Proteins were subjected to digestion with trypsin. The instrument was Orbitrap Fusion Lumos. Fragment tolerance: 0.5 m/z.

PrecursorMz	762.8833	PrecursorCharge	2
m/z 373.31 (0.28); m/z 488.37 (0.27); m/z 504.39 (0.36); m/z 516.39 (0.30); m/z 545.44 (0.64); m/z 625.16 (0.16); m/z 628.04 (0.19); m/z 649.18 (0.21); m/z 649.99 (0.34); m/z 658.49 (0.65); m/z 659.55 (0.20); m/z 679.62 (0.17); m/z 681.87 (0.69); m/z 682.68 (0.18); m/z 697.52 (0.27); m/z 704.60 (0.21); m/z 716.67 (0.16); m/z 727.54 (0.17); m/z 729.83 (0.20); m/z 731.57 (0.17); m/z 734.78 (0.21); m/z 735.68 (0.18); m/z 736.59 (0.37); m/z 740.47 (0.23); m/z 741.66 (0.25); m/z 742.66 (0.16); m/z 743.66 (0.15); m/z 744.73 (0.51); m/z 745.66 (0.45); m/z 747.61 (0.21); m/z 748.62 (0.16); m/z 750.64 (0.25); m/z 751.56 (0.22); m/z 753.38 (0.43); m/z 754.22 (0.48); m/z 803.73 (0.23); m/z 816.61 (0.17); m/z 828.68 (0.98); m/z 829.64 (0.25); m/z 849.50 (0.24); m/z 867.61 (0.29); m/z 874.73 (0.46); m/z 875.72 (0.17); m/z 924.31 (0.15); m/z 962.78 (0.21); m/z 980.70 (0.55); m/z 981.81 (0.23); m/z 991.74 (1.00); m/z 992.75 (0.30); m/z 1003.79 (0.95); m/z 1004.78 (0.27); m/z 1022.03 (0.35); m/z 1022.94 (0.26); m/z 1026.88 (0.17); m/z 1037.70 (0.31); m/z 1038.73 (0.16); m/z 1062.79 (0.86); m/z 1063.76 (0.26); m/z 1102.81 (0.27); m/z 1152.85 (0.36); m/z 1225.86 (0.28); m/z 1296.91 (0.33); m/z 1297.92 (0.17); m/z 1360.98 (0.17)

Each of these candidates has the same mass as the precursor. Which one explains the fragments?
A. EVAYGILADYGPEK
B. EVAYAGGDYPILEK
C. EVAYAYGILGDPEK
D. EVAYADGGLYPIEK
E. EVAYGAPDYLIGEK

Answer: C
Series b and y, matched ions: 6 for A, 5 for B, 16 for C, 5 for D and 5 for E.

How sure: 99%
Annotation: 373.31 is y3, 488.37 is y4, 516.39 is b5-18, 545.44 is y5, 649.18 is y12(2+), 658.49 is y6, 659.55 is y6 M+1, 679.62 is b6-18, 697.52 is b6, 736.59 is b7-18, 754.22 is parent-18(2+), 828.68 is y8, 829.64 is y8 M+1, 849.50 is b8-18, 867.61 is b8, 962.78 is b9-18, 980.70 is b9, 981.81 is b9 M+1, 991.74 is y9, 992.75 is y9 M+1, 1037.70 is b10, 1038.73 is b10 M+1, 1062.79 is y10, 1063.76 is y10 M+1, 1152.85 is b11, 1225.86 is y11, 1296.91 is y12, 1297.92 is y12 M+1